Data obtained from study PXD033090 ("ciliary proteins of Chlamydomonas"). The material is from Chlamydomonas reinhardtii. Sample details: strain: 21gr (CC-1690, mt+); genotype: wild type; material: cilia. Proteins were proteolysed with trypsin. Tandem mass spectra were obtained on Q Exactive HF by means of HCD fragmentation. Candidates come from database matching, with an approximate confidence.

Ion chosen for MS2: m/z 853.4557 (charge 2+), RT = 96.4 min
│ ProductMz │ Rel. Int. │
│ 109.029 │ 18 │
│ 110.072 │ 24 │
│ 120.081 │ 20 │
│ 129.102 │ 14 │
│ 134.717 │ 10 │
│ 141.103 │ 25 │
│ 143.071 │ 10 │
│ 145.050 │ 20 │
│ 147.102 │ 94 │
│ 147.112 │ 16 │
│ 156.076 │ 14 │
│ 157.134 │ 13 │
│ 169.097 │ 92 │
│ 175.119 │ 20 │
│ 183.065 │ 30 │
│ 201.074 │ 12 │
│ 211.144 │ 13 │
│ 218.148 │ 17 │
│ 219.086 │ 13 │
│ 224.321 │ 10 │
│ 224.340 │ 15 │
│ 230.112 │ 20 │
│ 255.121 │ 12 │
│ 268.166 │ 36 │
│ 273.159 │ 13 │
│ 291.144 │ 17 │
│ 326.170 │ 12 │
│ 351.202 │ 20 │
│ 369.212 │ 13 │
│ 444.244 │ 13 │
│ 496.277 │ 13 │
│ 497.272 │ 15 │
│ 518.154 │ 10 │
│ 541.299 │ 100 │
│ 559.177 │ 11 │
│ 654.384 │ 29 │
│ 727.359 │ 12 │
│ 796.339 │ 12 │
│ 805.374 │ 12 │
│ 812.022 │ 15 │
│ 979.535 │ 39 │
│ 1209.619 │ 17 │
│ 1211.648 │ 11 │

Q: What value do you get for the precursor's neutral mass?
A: The neutral mass is 1704.897 Da, from (m/z − 1.00728) × 2.

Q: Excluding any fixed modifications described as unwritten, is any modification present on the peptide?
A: The answer is no.

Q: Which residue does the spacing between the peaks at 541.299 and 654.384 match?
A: Gap: 113.085 | Match: leucine or isoleucine (L/I) | Residue mass: 113.084

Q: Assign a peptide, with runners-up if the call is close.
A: PAVTQTEPLDLPPEAK (prob. 99%)

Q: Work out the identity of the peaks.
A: 129.102 is y1-H2O; 141.103 is a2; 147.112 is y1; 169.097 is b2; 211.144 is int PL; 218.148 is y2; 230.112 is int TQ; 268.166 is b3; 326.170 is int PLD; 351.202 is b4-H2O; 369.212 is b4; 444.244 is y4; 497.272 is b5; 541.299 is y5; 654.384 is y6; 727.359 is b7; 979.535 is y9; 1209.619 is y11

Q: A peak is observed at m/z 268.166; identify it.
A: m/z 268.166 is identified as b3, representing the first 3 residues (PAV), charge 1+.

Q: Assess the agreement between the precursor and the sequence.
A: theoretical_mz=853.4540; error=+2.0 ppm.

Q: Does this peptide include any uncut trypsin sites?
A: There are none.